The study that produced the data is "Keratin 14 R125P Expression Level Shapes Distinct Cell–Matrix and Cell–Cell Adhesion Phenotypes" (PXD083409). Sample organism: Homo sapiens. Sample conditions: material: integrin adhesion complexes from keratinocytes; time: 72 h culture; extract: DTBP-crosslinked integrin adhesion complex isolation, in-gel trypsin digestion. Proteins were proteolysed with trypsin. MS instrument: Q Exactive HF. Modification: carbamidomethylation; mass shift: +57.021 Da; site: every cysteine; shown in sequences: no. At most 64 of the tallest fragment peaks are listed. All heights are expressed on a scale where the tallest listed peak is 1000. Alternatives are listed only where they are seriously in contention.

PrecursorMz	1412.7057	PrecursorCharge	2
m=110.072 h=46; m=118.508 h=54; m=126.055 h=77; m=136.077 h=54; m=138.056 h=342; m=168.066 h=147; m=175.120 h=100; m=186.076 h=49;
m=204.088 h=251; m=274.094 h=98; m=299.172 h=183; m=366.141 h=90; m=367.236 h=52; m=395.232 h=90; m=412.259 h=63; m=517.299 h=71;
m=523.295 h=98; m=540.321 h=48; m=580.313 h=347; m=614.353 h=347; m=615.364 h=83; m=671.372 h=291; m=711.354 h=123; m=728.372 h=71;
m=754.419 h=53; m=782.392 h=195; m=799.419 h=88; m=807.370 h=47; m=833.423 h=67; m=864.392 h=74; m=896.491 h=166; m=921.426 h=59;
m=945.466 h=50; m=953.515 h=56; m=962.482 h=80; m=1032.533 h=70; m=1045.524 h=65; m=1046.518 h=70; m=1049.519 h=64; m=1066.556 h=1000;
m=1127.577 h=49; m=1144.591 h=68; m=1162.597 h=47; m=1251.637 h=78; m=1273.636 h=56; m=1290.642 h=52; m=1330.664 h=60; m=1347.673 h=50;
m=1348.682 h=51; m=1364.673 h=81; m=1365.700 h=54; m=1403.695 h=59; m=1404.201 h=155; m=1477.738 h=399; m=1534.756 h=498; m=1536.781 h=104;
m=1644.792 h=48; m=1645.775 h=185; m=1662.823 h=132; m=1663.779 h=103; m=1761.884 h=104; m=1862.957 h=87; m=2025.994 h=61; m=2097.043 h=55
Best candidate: QGLLQGMAYTVQGP[Oxidation]P[Oxidation]GQP[Oxidation]GPQGPP[Oxidation]GISK
Match confidence: fair
Observed mass: 2823.397 Da
Peaks accounted for: 517.299 is y5 | 614.353 is y6 | 671.372 is y7 | 896.491 is y9 | 953.515 is y10 | 1066.556 is y11 | 1251.637 is y13 | 1364.673 is y14 | 1477.738 is y15 | 1534.756 is y16 | 1662.823 is y17 | 1761.884 is y18 | 1862.957 is y19 | 2097.043 is y21 | 1348.682 is y27²⁺ | 299.172 is b3 | 412.259 is b4 | 540.321 is b5 | 728.372 is b7 | 799.419 is b8 | 962.482 is b9 | 1162.597 is b11 | 1290.642 is b12 | 1347.673 is b13 | 2025.994 is b20 | 1049.519 is y11-NH3 | 1644.792 is y17-H2O | 1645.775 is y17-NH3 | 395.232 is b4-NH3 | 523.295 is b5-NH3 | 580.313 is b6-NH3 | 711.354 is b7-NH3 | 782.392 is b8-NH3 | 945.466 is b9-NH3 | 1045.524 is b10-H2O | 1046.518 is b10-NH3 | 1144.591 is b11-H2O | 1273.636 is b12-NH3 | 1330.664 is b13-NH3 | 1403.695 is parent-H2O²⁺ | 1404.201 is parent-NH3²⁺ | 136.077 is immonium Y